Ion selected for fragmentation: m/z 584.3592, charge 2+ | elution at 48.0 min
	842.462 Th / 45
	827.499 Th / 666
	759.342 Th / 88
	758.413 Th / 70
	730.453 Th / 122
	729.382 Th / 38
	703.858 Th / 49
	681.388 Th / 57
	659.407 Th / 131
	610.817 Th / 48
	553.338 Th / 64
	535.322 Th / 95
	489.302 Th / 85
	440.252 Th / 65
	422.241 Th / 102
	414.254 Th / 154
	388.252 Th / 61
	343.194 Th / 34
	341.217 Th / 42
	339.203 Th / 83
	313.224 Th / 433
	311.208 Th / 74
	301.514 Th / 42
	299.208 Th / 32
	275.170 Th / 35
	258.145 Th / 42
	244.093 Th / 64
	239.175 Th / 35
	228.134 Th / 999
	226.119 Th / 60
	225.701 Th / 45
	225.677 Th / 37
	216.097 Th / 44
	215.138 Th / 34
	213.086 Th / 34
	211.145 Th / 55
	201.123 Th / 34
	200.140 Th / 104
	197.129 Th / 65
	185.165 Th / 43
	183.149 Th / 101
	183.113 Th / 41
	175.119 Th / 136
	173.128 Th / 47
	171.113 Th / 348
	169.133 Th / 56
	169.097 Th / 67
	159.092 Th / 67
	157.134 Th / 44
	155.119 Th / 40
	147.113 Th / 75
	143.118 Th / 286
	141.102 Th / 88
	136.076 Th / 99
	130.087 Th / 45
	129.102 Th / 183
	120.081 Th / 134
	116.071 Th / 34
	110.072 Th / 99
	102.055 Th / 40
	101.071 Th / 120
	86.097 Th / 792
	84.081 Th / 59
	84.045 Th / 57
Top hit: LGGLPAGLTLQK, 0.99
Modifications: none
Monoisotopic mass: 1166.7023 Da
Precursor mass error: +1.3 ppm
Matched intensity: 73%
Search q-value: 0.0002
Measured neutral mass: 1166.704 Da
Order not shown by the fragments: L1-G2, G7-L8
Fragment annotation: {"228.134": "b3", "86.097": "immonium L/I", "827.499": "y8", "313.224": "a4", "171.113": "b2", "143.118": "a2", "129.102": "y1-18", "414.254": "y8(2+)", "659.407": "y6", "730.453": "y7", "101.071": "immonium Q", "200.140": "a3", "183.149": "int(LP-28)", "141.102": "int(PA-28)", "489.302": "y4", "339.203": "int(GLPA)", "147.113": "y1", "169.097": "int(PA)", "440.252": "int(PAGLT)", "197.129": "int(LT-18)", "388.252": "y3", "226.119": "int(PAG)", "84.081": "immonium K-17", "84.045": "immonium Q-17", "211.145": "int(LP)", "130.087": "y1-17", "258.145": "y2-17", "341.217": "b4", "275.170": "y2", "215.138": "int(LT)"}

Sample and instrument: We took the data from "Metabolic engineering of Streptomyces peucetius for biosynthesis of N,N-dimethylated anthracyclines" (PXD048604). This one is from Streptomyces peucetius subsp. caesius. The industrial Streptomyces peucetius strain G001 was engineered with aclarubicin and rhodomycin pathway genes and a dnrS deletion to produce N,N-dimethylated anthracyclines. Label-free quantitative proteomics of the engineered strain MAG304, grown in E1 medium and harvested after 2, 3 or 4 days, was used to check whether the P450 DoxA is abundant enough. Digest: trypsin. Spectra were recorded on Q Exactive HF using HCD fragmentation.